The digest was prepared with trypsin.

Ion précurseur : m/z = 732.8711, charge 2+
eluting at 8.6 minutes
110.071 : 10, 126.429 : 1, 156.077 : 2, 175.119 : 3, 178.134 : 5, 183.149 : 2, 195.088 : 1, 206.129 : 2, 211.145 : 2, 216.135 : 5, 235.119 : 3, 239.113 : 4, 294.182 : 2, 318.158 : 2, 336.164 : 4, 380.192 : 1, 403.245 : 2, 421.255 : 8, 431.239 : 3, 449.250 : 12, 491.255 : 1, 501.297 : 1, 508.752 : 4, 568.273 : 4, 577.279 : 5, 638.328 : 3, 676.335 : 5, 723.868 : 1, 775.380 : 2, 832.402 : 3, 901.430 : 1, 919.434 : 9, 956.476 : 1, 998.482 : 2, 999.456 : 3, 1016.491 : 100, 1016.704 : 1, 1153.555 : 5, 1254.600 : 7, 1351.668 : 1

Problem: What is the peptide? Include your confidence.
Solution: LPTHPSGHFSGTAR, 99%

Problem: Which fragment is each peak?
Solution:
  110.071 imm. H
  175.119 y1
  183.149 a2
  195.088 internal GH
  211.145 b2
  235.119 internal HP
  239.113 internal TH
  294.182 b3-H2O
  421.255 a4
  431.239 b4-H2O
  449.250 b4
  491.255 y5
  508.752 y10²⁺
  568.273 y11-H2O²⁺
  577.279 y11²⁺
  638.328 y6
  676.335 y13²⁺
  723.868 p-H2O²⁺
  775.380 y7
  832.402 y8
  901.430 y9-H2O
  919.434 y9
  956.476 b9-H2O
  998.482 y10-H2O
  999.456 y10-NH3
  1016.491 y10
  1153.555 y11
  1254.600 y12
  1351.668 y13